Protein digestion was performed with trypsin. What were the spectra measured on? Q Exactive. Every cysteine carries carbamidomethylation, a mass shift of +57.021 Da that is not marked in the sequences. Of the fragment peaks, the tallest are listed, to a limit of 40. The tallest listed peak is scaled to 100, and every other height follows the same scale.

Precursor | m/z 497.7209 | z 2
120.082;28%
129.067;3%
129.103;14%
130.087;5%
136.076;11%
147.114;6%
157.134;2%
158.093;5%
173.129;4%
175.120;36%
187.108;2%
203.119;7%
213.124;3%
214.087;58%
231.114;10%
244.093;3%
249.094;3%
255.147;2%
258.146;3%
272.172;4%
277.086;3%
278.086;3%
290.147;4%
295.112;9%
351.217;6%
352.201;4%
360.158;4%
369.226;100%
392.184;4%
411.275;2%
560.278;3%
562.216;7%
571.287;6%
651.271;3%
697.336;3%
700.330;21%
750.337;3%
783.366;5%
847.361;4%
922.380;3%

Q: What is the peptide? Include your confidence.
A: FM[Oxidation]ESDPPR
Certainty: confident, 99%
Other candidates: nothing close

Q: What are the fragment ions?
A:
- 120.082: imm F
- 158.093: y1-17
- 175.120: y1
- 231.114: b2-64
- 255.147: y2-17
- 272.172: y2
- 277.086: M[Oxidation]E internal
- 295.112: b2
- 351.217: y3-18
- 352.201: y3-17
- 360.158: b3-64
- 369.226: y3
- 562.216: b5-64
- 571.287: y5
- 700.330: y6
- 783.366: y7-64
- 847.361: y7